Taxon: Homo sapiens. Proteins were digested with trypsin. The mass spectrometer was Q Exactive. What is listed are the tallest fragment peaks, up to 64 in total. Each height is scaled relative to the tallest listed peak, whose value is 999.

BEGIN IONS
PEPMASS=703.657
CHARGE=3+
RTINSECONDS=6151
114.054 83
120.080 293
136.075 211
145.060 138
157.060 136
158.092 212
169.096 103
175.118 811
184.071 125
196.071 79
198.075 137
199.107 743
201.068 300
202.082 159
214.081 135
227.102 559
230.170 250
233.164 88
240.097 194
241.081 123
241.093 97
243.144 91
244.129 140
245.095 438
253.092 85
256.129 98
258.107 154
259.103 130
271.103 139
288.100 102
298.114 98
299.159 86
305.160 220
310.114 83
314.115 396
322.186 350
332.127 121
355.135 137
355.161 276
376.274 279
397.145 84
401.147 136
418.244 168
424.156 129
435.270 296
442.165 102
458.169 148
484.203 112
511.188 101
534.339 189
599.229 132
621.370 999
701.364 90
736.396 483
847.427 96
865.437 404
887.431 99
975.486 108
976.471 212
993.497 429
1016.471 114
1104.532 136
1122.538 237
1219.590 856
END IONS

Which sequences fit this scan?
* (ac)-AMSSGGSGGGVPEQEDSVLFR | firm

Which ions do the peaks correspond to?
114.054 [b1], 120.080 [imm F], 145.060 [internal-SG], 158.092 [y1-NH3], 175.118 [y1], 184.071 [internal-SGG-H2O], 199.107 [internal-PE-CO], 202.082 [internal-SGG], 227.102 [internal-PE], 240.097 [internal-EQ-H2O], 245.095 [b2], 258.107 [internal-EQ], 259.103 [internal-GGSG], 305.160 [y2-NH3], 314.115 [b3-H2O], 322.186 [y2], 332.127 [b3], 355.161 [internal-PEQ], 401.147 [b4-H2O], 418.244 [y3-NH3], 435.270 [y3], 458.169 [b5-H2O], 484.203 [internal-PEQE], 534.339 [y4], 599.229 [internal-PEQED], 621.370 [y5], 736.396 [y6], 847.427 [y7-H2O], 865.437 [y7], 975.486 [y8-H2O], 976.471 [y8-NH3], 993.497 [y8], 1104.532 [y9-H2O], 1122.538 [y9], 1219.590 [y10]